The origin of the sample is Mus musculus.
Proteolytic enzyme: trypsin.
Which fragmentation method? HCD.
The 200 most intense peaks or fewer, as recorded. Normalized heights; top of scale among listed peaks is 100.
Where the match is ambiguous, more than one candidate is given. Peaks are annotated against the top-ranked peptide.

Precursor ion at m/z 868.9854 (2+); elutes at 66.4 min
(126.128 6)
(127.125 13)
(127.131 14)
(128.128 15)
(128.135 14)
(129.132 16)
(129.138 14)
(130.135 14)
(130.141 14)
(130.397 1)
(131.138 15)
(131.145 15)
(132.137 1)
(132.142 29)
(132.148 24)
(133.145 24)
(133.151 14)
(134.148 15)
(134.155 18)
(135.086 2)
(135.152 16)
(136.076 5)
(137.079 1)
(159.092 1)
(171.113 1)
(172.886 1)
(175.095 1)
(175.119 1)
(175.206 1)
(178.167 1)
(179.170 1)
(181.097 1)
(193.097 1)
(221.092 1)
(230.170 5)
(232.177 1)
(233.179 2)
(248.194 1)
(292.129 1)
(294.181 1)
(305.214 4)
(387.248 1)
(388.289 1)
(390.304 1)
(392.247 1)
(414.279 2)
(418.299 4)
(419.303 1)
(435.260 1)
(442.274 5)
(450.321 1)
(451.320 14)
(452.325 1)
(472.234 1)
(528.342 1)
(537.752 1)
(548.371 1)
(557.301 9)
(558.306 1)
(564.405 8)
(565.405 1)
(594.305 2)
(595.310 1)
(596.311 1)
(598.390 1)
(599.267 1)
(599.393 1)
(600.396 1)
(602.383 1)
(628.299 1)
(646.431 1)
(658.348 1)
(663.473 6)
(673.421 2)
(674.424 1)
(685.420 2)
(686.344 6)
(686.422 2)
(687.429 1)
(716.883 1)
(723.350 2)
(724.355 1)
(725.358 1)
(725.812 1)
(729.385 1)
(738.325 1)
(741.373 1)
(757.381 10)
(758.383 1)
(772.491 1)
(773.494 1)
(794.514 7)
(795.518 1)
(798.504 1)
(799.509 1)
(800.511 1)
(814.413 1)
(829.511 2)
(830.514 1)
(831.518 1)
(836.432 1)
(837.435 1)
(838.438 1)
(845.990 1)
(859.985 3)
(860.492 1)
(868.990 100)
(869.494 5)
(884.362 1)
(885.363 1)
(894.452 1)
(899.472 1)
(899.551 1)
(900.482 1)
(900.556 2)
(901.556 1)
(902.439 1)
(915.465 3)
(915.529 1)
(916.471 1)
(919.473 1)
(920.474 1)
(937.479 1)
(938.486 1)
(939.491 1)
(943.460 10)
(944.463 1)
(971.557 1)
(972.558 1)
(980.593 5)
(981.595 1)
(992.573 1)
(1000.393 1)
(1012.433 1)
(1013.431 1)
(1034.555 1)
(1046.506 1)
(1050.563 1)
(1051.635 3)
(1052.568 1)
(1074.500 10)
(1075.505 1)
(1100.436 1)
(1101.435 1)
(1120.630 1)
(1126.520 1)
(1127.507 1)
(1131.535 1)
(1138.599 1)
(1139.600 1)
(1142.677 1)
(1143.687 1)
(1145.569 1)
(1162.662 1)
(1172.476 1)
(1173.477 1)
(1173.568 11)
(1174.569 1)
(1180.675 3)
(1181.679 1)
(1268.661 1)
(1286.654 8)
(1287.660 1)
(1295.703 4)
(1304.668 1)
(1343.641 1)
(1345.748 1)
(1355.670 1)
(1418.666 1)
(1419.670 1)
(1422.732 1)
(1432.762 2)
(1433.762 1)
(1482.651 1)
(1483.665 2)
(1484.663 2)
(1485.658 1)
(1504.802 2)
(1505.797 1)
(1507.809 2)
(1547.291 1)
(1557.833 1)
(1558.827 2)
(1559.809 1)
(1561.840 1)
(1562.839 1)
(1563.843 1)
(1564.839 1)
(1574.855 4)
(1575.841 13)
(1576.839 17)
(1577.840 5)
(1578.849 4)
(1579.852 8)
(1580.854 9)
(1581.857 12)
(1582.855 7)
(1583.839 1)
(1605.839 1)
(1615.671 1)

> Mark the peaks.
- y1 +K[+304.2071], 451.32
- y2 +L, 564.41
- y3 +V, 663.47
- y4 +M, 794.51
- y5 +W, 980.59
- y6 +A, 1051.64
- y7 +E, 1180.68
- y8 +D, 1295.70
- b1 +[+304.2071]-H, 442.27
- b2 +D, 557.30
- b3 +E, 686.34
- b4 +A, 757.38
- b5 +W, 943.46
- b5++, 472.23
- b6 +M, 1074.50
- b6++, 537.75
- b7 +V, 1173.57
- b8 +L, 1286.65
- y7-H2O, 1162.66
- a1, 414.28
- a3, 658.35
- a4, 729.39
- a5, 915.47
- a6, 1046.51
- a7, 1145.57
- parent-H2O++, 859.99
- parent++, 868.99
- imm W, 159.09
- whole tag, 305.21
- tag reporter, 126.13
- tag reporter, 127.13
- tag reporter, 127.13
- tag reporter, 128.13
- tag reporter, 128.14
- tag reporter, 129.13
- tag reporter, 129.14
- tag reporter, 130.14
- tag reporter, 130.14
- tag reporter, 131.14
- tag reporter, 131.15
- tag reporter, 132.14
- tag reporter, 132.14
- tag reporter, 132.15
- tag reporter, 133.15
- tag reporter, 133.15
- tag reporter, 134.15
- tag reporter, 134.16
- tag reporter, 135.15
- y1 isotope, 452.33
- b2 isotope, 558.31
- y2 isotope, 565.41
- b4 isotope, 758.38
- y4 isotope, 795.52
- parent-H2O++ isotope, 860.49
- parent++ isotope, 869.49
- a5 isotope, 916.47
- b5 isotope, 944.46
- y5 isotope, 981.60
- b6 isotope, 1075.51
- b7 isotope, 1174.57
- y7 isotope, 1181.68
- b8 isotope, 1287.66

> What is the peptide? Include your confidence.
1. [+304.2071]-HDEAWMVLK[+304.2071] (near certain)

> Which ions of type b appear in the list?
b1, b2, b3, b4, b5, b6, b7 and b8.

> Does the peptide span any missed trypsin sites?
None present.

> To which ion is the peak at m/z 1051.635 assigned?
The peak at m/z 1051.635 is the ion y6, which here means the last 6 residues (AWMVLK), charge 1+.

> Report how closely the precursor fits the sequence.
From the calculated m/z, 868.9861, an error of -0.8 ppm follows.